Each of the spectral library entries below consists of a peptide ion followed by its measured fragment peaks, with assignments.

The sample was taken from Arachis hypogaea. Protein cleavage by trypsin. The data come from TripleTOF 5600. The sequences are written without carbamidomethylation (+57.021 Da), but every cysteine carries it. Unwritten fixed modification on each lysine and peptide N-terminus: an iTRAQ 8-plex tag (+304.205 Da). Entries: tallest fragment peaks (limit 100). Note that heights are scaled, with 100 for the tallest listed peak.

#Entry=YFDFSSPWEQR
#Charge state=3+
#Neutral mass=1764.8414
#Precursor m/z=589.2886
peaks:
  103.055 7
  125.071 13
  129.066 5
  130.065 7
  136.076 18 immonium Y
  141.098 11
  143.100 14
  145.104 10
  147.109 9
  157.062 4
  157.096 5
  158.091 6 y(1)-NH3
  159.092 17 immonium W
  170.062 4
  175.119 26 y(1)
  185.094 4
  191.110 5
  201.180 18
  203.183 5
  217.099 8 internal FS-H2O
  219.193 9
  224.103 5
  235.109 15 internal FS
  240.102 5
  255.089 4
  256.147 23
  259.099 4
  263.104 14 internal FD
  268.139 5
  269.125 6
  284.141 14 internal PW
  286.147 8 y(2)-NH3
  286.158 8
  303.179 41 y(2)
  304.220 7
  304.234 5
  305.212 23 intact tag
  316.130 5 internal WE
  332.125 7
  369.164 3
  371.173 4 internal SPW
  380.159 4
  397.187 5
  404.274 2
  413.175 4
  413.189 8
  414.214 3 y(3)-H2O
  415.184 2
  418.302 4
  426.164 3
  432.223 26 y(3)
  440.280 25 a(1)
  451.320 6
  467.277 4
  468.274 79 b(1)
  469.270 7
  469.303 3
  500.206 3
  512.190 2
  541.239 3 internal PWEQ
  584.249 2
  585.256 2
  587.348 9 a(2)
  587.375 3
  601.268 4 y(4)-NH3
  615.322 8
  615.342 13 b(2)
  615.369 2
  616.364 4
  617.311 3
  618.300 48 y(4)
  618.330 6
  681.302 3
  698.323 9 y(5)-NH3
  698.350 8
  715.350 11 y(5)
  715.358 76
  716.322 5
  716.342 11
  729.350 3
  730.369 100 b(3)
  730.398 11
  731.344 5
  772.383 2
  785.391 4
  802.363 4
  802.373 2
  802.391 26 y(6)
  803.422 3
  850.437 2
  853.413 5
  854.394 3
  871.406 4 y(7)-H2O
  877.430 8 b(4)
  889.399 11 y(7)
  889.436 17
  890.463 4
  946.462 9 b(5)-H2O
  1036.487 3 y(8)
  1036.511 3
$$$$
Assignment confidence: 99%